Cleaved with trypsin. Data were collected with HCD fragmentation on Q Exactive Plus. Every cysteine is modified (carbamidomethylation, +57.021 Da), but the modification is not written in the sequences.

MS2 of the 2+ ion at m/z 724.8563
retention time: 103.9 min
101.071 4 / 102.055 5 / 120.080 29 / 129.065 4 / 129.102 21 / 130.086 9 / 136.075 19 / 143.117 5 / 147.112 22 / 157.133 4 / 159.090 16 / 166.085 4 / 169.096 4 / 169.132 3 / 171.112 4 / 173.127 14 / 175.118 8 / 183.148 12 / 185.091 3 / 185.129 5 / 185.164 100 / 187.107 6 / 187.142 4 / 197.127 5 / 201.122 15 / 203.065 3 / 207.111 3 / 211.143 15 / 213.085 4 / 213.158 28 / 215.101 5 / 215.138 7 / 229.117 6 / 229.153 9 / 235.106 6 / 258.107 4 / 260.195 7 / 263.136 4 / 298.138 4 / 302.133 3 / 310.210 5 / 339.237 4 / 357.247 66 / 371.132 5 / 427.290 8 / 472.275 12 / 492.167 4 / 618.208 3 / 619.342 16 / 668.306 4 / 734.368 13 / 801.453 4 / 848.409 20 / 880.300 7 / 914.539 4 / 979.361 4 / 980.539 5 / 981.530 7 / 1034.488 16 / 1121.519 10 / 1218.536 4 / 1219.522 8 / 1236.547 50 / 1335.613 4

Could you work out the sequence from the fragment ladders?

With m/z 724.8563 and charge 2+, the precursor has a neutral mass of 1447.698 Da.

For the y series, read from the C-terminus and start from water plus a proton (19.018):
y1 147.112: +128.094 = K
y2 260.195: +113.083 = L/I
y3 357.247: +97.052 = P
y4 472.275: +115.028 = D
y5 619.342: +147.067 = F
y6 734.368: +115.026 = D
y7 848.409: +114.041 = N
y8 1034.488: +186.079 = W
y9 1121.519: +87.031 = S
y10 1236.547: +115.028 = tentatively D
y11 1335.613: +99.066 = V
Last y ion to MH+: 113.09 = L/I

Result: LV[115.028]SWNDFDPLK, incomplete where a mass is shown. I and L are not distinguished.

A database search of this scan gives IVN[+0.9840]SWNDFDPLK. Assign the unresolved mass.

115.028 Da is N[+0.9840], whose residues add up to 115.027.
Its calculated mass is 1447.698 Da, and the precursor gives 1447.698.

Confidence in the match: very strong, 99%
What each peak is:
- 120.080: imm(F)
- 129.102: y1-H2O
- 130.086: y1-NH3
- 147.112: y1
- 159.090: imm(W)
- 183.148: int(PL-CO)
- 185.091: int(DP-CO)
- 185.164: a2
- 187.107: int(VN[+0.9840]-CO)
- 203.065: int(N[+0.9840]S)
- 211.143: int(PL)
- 213.085: int(DP)
- 213.158: b2
- 215.101: int(VN[+0.9840])
- 260.195: y2
- 302.133: int(VN[+0.9840]S)
- 339.237: y3-H2O
- 357.247: y3
- 472.275: y4
- 492.167: int(NDFD)
- 619.342: y5
- 668.306: y11^2
- 734.368: y6
- 848.409: y7
- 1034.488: y8
- 1121.519: y9
- 1218.536: y10-H2O
- 1219.522: y10-NH3
- 1236.547: y10
- 1335.613: y11